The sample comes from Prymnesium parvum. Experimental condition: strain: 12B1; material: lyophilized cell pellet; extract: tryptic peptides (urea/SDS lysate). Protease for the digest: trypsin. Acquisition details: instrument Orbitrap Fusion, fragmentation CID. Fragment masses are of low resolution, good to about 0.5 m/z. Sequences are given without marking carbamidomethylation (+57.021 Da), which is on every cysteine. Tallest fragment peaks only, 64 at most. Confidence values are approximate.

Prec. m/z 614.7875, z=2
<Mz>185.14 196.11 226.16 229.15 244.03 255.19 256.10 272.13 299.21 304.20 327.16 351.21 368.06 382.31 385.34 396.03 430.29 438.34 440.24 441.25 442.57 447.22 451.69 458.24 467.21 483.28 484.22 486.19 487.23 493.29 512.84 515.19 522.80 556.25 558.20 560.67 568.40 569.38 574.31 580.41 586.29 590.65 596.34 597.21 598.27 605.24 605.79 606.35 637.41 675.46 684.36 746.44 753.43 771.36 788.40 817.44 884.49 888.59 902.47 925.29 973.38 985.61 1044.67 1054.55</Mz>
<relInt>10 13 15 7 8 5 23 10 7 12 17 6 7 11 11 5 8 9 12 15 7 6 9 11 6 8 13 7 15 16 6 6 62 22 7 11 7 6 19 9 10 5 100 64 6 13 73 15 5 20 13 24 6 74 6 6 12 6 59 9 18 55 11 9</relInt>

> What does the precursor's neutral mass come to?
1227.560 Da = 2 × (m/z − 1.00728).

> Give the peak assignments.
| m/z | ion |
|---|---|
| 304.20 | y2 |
| 441.25 | y3 |
| 556.25 | y4 |
| 684.36 | y5 |
| 771.36 | y6 |
| 902.47 | y7 |
| 451.69 | y7^2+ |
| 973.38 | y8 |
| 487.23 | y8^2+ |
| 522.80 | y9^2+ |
| 558.20 | y10^2+ |
| 185.14 | b2 |
| 256.10 | b3 |
| 327.16 | b4 |
| 458.24 | b5 |
| 788.40 | b8 |
| 1054.55 | b10 |
| 753.43 | y6-H2O |
| 440.24 | b5-H2O |
| 299.21 | a4 |
| 430.29 | a5 |
| 605.79 | prec-H2O^2+ |

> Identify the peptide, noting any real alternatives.
LAAAMSQDHER 99%

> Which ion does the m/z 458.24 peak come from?
That's b5 at m/z 458.24, in other words the first 5 residues (LAAAM), charge 1+.